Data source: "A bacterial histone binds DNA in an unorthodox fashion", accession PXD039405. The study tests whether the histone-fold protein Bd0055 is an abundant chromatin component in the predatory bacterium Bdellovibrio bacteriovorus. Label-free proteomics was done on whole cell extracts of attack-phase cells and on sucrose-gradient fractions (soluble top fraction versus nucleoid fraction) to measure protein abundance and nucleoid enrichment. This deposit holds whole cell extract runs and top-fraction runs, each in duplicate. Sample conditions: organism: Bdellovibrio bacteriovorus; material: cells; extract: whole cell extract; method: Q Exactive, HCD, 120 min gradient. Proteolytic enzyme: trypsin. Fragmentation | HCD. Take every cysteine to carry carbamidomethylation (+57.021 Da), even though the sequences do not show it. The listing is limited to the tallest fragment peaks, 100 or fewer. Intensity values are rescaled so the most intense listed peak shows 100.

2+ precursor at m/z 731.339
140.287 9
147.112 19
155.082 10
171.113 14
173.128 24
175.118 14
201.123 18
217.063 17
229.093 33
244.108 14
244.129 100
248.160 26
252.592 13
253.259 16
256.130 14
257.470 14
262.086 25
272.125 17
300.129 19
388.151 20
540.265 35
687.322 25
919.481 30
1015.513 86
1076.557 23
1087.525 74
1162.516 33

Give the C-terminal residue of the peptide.
Lysine, symbol K.

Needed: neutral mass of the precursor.
It comes to 1460.663 Da, via (m/z − 1.00728) × 2.

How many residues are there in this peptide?
A total of 14 residues.

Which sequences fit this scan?
GGNAM(ox)GLSAFYETK
Probability correct: 99%

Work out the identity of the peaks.
147.11 is y1; 229.09 is b3; 248.16 is y2; 300.13 is b4; 540.27 is y4; 1015.51 is y9

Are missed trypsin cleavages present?
No site was missed.